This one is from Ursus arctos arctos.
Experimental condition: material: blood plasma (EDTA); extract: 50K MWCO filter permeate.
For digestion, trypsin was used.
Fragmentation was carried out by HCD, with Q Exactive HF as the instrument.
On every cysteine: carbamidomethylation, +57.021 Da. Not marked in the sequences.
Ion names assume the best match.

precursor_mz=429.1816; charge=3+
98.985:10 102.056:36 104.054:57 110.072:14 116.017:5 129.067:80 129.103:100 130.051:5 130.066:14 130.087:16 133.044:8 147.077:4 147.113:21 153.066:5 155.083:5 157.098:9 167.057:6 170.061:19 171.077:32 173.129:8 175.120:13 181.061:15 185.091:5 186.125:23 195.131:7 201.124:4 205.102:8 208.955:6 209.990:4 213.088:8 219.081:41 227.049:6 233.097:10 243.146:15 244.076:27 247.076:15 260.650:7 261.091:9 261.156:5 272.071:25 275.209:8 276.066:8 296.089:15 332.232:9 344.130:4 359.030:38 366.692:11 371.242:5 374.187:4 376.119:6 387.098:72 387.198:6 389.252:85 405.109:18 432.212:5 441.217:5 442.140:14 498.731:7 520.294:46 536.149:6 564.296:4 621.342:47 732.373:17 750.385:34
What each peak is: {"147.11": "y1", "275.21": "y2", "332.23": "y3", "389.25": "y4", "195.13": "y4++", "520.29": "y5", "260.65": "y5++", "621.34": "y6", "750.39": "y7", "441.22": "y8++", "498.73": "y9++", "405.11": "b3", "536.15": "b4", "129.10": "y1-H2O", "130.09": "y1-NH3", "371.24": "y4-H2O", "732.37": "y7-H2O", "366.69": "y7-H2O++", "432.21": "y8-H2O++", "272.07": "b2-H2O", "387.10": "b3-H2O", "102.06": "a1", "186.13": "int GK", "205.10": "int TM-CO", "219.08": "int DM-CO", "233.10": "int TM", "243.15": "int GGK", "247.08": "int DM", "261.09": "int ME", "276.07": "int CD", "374.19": "int MGGK", "376.12": "int DME", "104.05": "imm. M", "133.04": "imm. C(cam)"}
Proposed peptide: ECDMETMGGKK
Conf.: confident, 99%
Molecular formula: C49H84N14O20S3
Mass error: +6.3 ppm
Bonds covered: 9 of 10
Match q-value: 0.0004
Precursor neutral mass: 1284.523 Da
Order not fixed by the main ion series: E1-C2